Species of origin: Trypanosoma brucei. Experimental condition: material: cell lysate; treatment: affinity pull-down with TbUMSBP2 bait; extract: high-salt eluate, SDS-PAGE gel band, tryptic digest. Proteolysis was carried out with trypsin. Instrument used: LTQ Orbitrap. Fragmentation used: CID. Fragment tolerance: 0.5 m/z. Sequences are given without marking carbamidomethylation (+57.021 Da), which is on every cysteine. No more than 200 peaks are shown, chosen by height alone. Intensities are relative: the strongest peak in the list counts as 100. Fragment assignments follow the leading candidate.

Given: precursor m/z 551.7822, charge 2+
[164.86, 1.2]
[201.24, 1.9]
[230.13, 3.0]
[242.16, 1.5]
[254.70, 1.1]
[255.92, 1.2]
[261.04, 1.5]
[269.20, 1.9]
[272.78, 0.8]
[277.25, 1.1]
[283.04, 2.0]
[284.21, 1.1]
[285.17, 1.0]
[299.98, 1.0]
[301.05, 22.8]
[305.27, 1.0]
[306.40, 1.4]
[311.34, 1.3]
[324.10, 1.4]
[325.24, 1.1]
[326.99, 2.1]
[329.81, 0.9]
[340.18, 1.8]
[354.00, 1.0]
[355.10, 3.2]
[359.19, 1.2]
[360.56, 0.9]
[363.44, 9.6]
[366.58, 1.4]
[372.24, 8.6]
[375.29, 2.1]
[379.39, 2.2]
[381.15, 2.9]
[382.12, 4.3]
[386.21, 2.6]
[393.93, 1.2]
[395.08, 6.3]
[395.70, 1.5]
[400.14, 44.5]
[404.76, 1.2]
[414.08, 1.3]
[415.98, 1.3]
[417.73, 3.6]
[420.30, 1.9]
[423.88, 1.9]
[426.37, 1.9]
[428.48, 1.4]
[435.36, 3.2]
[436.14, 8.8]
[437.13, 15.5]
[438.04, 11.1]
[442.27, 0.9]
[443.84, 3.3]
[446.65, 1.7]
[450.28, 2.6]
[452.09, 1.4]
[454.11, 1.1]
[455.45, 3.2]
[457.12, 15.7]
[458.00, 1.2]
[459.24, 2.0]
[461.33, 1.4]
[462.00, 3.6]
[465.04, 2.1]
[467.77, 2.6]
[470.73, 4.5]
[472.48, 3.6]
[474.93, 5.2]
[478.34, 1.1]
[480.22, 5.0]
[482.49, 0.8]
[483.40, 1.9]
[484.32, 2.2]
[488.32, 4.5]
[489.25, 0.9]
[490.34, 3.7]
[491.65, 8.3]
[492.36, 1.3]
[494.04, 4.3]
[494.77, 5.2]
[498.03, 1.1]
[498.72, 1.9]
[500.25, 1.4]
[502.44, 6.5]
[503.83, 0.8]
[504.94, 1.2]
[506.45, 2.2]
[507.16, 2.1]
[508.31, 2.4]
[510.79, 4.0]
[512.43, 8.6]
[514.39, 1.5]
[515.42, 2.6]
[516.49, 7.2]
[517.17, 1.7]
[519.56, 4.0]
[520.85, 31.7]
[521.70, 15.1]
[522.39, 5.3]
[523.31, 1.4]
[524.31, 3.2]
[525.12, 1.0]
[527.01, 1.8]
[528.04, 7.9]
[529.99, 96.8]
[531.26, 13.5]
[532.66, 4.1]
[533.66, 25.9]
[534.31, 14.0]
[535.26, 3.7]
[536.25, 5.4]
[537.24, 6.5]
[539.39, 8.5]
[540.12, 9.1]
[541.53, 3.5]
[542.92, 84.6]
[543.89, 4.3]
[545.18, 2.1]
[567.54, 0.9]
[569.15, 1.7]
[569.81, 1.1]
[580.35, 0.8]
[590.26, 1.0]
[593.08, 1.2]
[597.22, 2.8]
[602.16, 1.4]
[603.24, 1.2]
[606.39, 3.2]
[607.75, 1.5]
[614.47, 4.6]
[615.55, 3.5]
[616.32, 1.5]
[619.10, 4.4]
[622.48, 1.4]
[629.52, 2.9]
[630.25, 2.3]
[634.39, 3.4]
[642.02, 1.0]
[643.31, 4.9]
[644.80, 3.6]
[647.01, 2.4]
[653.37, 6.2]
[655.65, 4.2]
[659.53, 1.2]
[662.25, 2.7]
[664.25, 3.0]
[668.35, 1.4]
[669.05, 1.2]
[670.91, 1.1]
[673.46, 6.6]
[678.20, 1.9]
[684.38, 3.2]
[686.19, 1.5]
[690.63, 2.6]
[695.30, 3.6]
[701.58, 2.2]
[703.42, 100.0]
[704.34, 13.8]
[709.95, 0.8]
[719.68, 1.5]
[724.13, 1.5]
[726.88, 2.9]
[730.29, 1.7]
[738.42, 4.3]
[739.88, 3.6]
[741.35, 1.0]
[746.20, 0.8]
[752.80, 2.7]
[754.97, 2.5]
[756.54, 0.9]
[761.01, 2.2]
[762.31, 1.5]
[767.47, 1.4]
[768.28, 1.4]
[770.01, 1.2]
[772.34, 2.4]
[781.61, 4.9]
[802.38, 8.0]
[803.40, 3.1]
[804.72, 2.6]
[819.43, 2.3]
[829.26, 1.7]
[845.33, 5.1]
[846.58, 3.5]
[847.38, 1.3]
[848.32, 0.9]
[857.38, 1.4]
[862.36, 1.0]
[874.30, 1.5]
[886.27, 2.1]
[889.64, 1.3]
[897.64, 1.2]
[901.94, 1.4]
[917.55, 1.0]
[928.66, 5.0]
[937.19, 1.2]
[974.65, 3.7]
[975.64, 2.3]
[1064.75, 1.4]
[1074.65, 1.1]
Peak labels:
459.24	y4
703.42	y6 +PF
802.38	y7 +V
437.13	y8^2 +A
230.13	b2 +DN
301.05	b3 +A
400.14	b4 +V
772.34	b7 +PFQ
283.04	b3-18
382.12	b4-18
480.22	b5-17
372.24	a4
542.92	prec-18^2
704.34	y6 iso1
803.40	y7 iso1
Peptide: DNAVPFQSPK (95%)
Monoisotopic mass: 1101.5455 Da
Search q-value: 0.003
Source protein: Mitochondrial RNA binding complex 1 subunit (Tb03.30P12.70, Q57ZF2)
Residues whose order the peaks leave open: D1-N2, P5-F6, S8-K10